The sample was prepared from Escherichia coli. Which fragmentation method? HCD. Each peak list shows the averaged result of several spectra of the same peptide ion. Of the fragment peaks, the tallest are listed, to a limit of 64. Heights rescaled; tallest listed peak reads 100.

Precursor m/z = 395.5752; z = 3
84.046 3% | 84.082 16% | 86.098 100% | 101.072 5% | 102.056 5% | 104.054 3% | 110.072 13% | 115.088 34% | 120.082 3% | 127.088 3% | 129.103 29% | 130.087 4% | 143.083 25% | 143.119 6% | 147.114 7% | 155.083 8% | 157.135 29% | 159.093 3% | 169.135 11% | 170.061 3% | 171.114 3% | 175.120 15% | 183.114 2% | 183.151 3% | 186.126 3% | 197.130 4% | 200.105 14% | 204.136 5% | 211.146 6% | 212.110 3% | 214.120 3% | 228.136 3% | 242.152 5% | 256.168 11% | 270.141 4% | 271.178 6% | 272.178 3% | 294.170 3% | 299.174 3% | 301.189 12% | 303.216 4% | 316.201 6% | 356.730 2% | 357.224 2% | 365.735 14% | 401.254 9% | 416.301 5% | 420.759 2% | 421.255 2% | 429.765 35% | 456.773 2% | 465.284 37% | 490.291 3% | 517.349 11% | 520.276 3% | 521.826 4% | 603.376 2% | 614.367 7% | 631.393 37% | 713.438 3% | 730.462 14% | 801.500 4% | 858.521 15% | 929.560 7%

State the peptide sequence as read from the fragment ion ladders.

The precursor, m/z 395.5752 with charge state 3+, has neutral mass 1183.704 Da.

y series | from C-terminus | start H2O + H+ (19.018):
y1 175.120: +156.102 = R
y2 303.216: +128.096 = K
y3 416.301: +113.085 = L/I
y4 517.349: +101.048 = T
y5 631.393: +114.044 = N
y6 730.462: +99.069 = V
y7 801.500: +71.038 = A
y8 858.521: +57.021 = G
y9 929.560: +71.039 = A
From the last y ion to the whole peptide (MH+): 255.15 = a gap (could be R + V, in either order)

The b ions, taken from the N-terminus, build up from a proton (1.007):
b2 143.083: +142.076 = possibly A + A
b3 256.168: +113.085 = L/I

Result: [142.076 Da]LAGAVNTLKR, incomplete where a mass is shown. Read L as L or I.

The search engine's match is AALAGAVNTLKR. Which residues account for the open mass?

AA accounts for the 142.076 gap (calc. 142.074).
The peptide's calculated mass is 1183.704 Da.

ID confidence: near certain
Peak labels: {"imm(K-NH3)": 84.082, "imm(L/I)": 86.098, "a2": 115.088, "b2": 143.083, "AV-CO internal": 143.119, "AV internal": 171.114, "y1": 175.120, "VN-CO internal": 186.126, "AGA internal": 200.105, "VN internal": 214.120, "GAV internal": 228.136, "LAG internal": 242.152, "b3": 256.168, "AGAV internal": 299.174, "y2": 303.216, "y5(2+)": 316.201, "y6-H2O(2+)": 356.730, "y6-NH3(2+)": 357.224, "y6(2+)": 365.735, "y7(2+)": 401.254, "y3": 416.301, "y8-H2O(2+)": 420.759, "y8-NH3(2+)": 421.255, "y8(2+)": 429.765, "y9-NH3(2+)": 456.773, "y9(2+)": 465.284, "y4": 517.349, "y10(2+)": 521.826, "y5-NH3": 614.367, "y5": 631.393, "y6-NH3": 713.438, "y6": 730.462, "y7": 801.500, "y8": 858.521, "y9": 929.560}